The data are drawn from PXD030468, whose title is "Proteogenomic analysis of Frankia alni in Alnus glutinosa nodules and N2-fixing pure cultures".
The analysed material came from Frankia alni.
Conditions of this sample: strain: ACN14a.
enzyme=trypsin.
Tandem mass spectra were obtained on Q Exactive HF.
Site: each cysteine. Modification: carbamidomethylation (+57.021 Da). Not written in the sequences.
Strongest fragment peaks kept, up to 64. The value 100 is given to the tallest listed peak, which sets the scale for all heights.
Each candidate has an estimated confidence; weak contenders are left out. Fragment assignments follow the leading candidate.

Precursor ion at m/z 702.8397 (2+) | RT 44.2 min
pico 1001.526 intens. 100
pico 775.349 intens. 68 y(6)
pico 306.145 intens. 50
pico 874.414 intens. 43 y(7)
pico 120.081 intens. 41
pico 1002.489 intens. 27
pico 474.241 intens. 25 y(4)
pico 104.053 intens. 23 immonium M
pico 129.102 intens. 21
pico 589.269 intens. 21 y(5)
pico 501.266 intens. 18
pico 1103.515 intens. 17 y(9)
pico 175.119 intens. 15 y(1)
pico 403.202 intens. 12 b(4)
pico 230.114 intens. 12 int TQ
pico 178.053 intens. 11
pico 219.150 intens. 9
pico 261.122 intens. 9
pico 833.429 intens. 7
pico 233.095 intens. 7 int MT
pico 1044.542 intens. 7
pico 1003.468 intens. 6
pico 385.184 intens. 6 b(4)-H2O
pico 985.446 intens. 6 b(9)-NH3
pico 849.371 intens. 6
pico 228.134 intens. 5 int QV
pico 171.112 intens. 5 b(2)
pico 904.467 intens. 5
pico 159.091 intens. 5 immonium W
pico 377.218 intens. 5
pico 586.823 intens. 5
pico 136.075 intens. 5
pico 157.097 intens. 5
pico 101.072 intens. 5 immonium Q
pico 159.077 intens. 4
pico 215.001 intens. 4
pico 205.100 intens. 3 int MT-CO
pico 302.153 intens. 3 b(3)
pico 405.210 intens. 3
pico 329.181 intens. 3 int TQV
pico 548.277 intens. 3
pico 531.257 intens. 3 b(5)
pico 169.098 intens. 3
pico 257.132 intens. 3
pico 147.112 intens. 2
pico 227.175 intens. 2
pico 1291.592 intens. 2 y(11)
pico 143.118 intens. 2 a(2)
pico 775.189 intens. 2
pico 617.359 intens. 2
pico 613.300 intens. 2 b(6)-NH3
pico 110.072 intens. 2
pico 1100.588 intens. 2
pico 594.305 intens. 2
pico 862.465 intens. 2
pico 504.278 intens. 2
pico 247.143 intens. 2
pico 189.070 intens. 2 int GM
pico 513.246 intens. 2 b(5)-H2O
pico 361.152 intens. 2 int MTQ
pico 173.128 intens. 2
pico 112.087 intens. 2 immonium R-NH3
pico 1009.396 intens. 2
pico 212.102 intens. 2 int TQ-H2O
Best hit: LGMTQVWDANNR
Posterior probability: 99%
Theoretical neutral mass: 1403.6616 Da | Error: +2.3 ppm | Share of listed intensity explained: 44% | Bond coverage: 9 of 11
Further peaks fit a co-eluting peptide: SAFVPASEITVER (2+, m/z 703.37): 159.077 = b(2), 306.145 = b(3), 405.210 = b(4), 504.278 = y(4), 617.359 = y(5), 904.467 = y(8), 1001.526 = y(9), 1100.588 = y(10)